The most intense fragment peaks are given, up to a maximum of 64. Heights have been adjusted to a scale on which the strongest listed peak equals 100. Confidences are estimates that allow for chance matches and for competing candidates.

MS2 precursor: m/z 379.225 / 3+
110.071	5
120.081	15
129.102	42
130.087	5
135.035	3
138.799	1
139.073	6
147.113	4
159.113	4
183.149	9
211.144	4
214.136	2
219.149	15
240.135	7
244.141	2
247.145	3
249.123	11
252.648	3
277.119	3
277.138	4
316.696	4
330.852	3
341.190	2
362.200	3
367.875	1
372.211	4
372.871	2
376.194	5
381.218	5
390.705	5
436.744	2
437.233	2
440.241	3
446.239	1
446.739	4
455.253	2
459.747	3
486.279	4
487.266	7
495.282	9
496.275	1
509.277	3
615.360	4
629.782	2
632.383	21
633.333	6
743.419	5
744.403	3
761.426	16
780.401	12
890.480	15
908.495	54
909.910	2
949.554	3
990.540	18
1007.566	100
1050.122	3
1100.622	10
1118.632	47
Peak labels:
ion	m/z
Imm-F	120.081
y1-H2O	129.102
y1-NH3	130.087
y1	147.113
b2-NH3	211.144
internal VF-CO	219.149
internal SR	244.141
internal VF	247.145
internal FE-CO	249.123
b4^2	252.648
internal FE	277.119
b5^2	316.696
y6-H2O^2	372.211
y6^2	381.218
y7-NH3^2	446.239
b4-H2O	486.279
y4-NH3	487.266
b8^2	495.282
b5-NH3	615.360
b5	632.383
y6-H2O	743.419
y6-NH3	744.403
y6	761.426
y7-H2O	890.480
y7	908.495
y8-NH3	990.540
y8	1007.566
Sequence: KVFEKSRNK, 99%
Modifications: none
Elemental formula: C50H86N16O14
Calculated mass: 1134.6509 Da
Protein: Syntaxin-binding protein 5 (STXBP5, Q5T5C0)
Measured neutral mass: 1134.653 Da

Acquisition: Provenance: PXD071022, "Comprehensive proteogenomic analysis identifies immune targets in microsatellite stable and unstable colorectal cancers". Origin (species): Homo sapiens. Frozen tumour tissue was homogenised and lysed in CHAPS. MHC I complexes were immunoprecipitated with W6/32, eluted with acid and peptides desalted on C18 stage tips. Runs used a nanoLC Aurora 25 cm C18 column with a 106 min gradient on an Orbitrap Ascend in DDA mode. Conditions of this sample: material: primary tumor tissue (colon); clinical group: colorectal adenocarcinoma; extract: HLA class I peptides (W6/32 immunoprecipitation). The analysis was done without digesting the sample with a protease. Mass spectrometer: Orbitrap Ascend.